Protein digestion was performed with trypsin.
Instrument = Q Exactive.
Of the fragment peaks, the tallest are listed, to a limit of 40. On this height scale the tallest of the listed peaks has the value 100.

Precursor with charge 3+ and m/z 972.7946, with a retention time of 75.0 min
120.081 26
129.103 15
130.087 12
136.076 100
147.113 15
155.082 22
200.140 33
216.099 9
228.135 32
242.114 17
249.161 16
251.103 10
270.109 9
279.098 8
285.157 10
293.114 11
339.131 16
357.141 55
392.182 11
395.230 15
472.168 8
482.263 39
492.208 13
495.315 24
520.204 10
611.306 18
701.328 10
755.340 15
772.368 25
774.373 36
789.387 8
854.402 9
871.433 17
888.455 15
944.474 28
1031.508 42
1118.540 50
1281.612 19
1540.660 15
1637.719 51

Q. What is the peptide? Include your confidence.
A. NLGFNTAAVLYDPGSDYSSGLYESFTK
Confidence: firm
Competing matches: n/a

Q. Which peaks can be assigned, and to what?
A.
  120.081 imm(F)
  129.103 y1-H2O
  130.087 y1-NH3
  136.076 imm(Y)
  147.113 y1
  155.082 internal-PG
  200.140 a2
  216.099 internal-NT
  228.135 b2
  242.114 internal-PGS
  251.103 internal-YS
  270.109 internal-DPG
  279.098 internal-YD
  285.157 b3
  293.114 internal-YE
  357.141 internal-DPGS
  392.182 internal-LYD
  395.230 y3
  482.263 y4
  520.204 internal-PGSDY
  611.306 y5
  701.328 b7-NH3
  772.368 b8-NH3
  774.373 y6
  789.387 b8
  871.433 b9-NH3
  888.455 b9
  944.474 y8
  1031.508 y9
  1118.540 y10
  1281.612 y11

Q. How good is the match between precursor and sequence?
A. Theory gives m/z 972.7907; the error is then +4.1 ppm.

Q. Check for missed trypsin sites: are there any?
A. None.

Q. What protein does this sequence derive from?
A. Receptor family ligand-binding protein (TPHV1_500009, A0A0B7H1S7, Treponema phagedenis), residues 169 to 195 (other genes whose proteins hold it: 1).

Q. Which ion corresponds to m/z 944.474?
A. The signal at m/z 944.474 is annotated y8: the last 8 residues (GLYESFTK), charge 1+.